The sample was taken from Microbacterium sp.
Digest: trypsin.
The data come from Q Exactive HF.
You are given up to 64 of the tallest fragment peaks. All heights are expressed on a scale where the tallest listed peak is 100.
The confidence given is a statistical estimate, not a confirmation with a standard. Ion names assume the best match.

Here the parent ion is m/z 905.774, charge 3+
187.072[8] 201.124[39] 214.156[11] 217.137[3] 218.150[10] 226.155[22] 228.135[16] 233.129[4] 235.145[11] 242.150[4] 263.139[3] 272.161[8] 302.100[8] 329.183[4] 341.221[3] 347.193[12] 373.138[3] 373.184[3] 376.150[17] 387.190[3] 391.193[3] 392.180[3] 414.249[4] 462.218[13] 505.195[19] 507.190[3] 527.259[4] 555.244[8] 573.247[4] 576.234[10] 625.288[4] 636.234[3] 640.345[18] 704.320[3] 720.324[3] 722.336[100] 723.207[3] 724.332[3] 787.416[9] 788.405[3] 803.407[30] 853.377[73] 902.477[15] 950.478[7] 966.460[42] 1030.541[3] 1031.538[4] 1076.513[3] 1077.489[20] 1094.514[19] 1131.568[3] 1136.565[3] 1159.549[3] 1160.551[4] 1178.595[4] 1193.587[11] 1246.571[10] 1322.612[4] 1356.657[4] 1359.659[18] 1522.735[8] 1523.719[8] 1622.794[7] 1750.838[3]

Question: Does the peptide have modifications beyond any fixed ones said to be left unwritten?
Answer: No, none.

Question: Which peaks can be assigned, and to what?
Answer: y_2 218.150; y_3 347.193; y_4 462.218; y_5 625.288; y_6 722.336; y_7 853.377; y_8 966.460; y_9 1094.514; y_10 1193.587; y_11 1356.657; y_18 2+ 1136.565; b_2 201.124; b_3 272.161; b_4 387.190; b_6 573.247; b_7 720.324; b_10 1131.568; b_11 1246.571; b_12 1359.659; b_13 1522.735; y_3-H2O 329.183; y_6-H2O 704.320; y_9-H2O 1076.513; y_9-NH3 1077.489; b_6-H2O 555.244; int AD 187.072; int QI-CO 214.156; int PK 226.155; int VQ 228.135; int YV-CO 235.145; int QI 242.150; int YV 263.139; int DGE 302.100; int VQI 341.221; int ADGE 373.138; int PYD 376.150; int DLY 392.180; int PYDE 505.195; int MPYD 507.190; int PKWD 527.259; int PYDEA 576.234; int PKWDL 640.345; int PKWDLY 803.407

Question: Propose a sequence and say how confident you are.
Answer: SIADGEFPKWDLYVQIMPYDEAK
Conf.: 99%

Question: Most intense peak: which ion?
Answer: m/z 722.336 corresponds to y_6, i.e. the last 6 residues (PYDEAK), charge 1+.